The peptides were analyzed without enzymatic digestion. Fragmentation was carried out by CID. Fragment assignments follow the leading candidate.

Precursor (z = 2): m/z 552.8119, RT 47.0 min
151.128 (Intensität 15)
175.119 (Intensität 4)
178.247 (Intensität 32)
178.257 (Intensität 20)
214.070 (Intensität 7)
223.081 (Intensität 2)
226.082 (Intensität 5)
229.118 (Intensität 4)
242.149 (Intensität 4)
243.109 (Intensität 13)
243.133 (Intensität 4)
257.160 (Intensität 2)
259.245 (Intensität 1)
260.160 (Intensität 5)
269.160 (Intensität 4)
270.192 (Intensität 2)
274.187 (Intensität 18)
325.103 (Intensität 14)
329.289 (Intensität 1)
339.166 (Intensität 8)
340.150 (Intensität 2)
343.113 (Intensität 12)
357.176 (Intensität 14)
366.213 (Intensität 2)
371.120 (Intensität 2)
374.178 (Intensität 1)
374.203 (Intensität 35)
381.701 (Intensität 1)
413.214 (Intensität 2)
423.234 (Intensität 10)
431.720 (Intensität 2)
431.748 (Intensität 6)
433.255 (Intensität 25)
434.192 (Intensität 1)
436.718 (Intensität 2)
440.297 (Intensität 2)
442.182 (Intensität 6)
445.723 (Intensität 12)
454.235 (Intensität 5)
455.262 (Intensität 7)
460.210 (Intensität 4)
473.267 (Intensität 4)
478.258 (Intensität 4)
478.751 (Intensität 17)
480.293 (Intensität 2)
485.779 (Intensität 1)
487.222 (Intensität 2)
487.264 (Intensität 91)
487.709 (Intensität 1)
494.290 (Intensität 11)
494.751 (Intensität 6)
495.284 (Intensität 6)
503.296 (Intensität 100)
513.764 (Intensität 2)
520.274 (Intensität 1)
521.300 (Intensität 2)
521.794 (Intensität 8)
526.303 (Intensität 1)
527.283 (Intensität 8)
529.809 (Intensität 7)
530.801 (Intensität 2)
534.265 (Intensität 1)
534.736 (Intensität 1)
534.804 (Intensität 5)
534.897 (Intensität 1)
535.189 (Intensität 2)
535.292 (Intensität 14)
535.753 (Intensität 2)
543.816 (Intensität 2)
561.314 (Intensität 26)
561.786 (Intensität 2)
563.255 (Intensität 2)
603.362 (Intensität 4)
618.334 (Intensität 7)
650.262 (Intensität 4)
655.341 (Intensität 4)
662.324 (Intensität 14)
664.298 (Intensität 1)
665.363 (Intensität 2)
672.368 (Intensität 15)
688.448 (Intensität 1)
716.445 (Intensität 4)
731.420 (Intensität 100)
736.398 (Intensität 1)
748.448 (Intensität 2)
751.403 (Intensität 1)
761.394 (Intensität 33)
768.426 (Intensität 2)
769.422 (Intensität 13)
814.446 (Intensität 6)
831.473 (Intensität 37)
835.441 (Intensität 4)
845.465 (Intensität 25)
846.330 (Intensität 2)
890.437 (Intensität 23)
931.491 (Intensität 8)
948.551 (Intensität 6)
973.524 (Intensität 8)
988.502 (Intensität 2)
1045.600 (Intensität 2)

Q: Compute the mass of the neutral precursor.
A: (m/z − 1.00728) × 2 = 1103.609 Da.

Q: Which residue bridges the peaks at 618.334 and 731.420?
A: Here the gap is 113.086, a match for leucine or isoleucine (L/I) with its residue mass of 113.084.

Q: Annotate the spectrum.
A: 731.42 b6, 487.26 b8++, 374.20 y3, 561.31 b4, 433.26 b3, 845.47 b7, 478.75 b8-NH3++, 672.37 y6, 357.18 y3-NH3, 243.11 internal-NQ, 423.23 b7++, 931.49 y8-NH3, 527.28 y5-NH3, 973.52 b8, 618.33 b5, 260.16 y2, 242.15 y2-H2O, 478.26 b8-H2O++, 243.13 y2-NH3, 655.34 y6-NH3, 366.21 b6++, 413.21 internal-QGIN, 270.19 b2

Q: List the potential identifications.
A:
1. RLYQGINQL - very strong
Likely also present: RLAVYIDRV (2+), giving 274.19 y2, 440.30 b4, 603.36 b5, 665.36 y5, 716.45 b6, 831.47 b7, 948.55 y8